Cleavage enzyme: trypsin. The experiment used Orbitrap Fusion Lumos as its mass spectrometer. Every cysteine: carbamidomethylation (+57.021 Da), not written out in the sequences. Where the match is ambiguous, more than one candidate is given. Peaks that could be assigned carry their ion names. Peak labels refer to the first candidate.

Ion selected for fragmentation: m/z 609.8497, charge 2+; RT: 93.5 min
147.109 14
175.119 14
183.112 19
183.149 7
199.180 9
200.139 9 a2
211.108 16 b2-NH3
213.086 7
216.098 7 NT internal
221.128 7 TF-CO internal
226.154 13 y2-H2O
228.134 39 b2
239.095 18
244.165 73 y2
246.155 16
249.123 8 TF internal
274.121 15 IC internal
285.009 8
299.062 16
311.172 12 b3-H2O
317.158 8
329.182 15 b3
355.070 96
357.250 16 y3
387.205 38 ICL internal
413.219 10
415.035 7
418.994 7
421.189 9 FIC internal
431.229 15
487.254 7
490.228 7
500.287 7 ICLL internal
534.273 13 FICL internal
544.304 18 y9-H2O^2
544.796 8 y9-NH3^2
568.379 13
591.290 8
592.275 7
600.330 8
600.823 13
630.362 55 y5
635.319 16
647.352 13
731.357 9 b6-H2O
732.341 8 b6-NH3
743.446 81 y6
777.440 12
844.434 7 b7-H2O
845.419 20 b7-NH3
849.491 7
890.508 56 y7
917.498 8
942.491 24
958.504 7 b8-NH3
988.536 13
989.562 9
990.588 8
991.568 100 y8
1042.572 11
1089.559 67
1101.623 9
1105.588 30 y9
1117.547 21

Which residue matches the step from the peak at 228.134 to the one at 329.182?
That is a gap of 101.048, so it matches threonine (T) (residue mass 101.048).

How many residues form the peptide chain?
10 residues in total.

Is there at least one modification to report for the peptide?
No, none.

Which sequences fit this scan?
LNTFICLLPK
Match confidence: very strong, 99%

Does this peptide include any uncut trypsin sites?
No, none.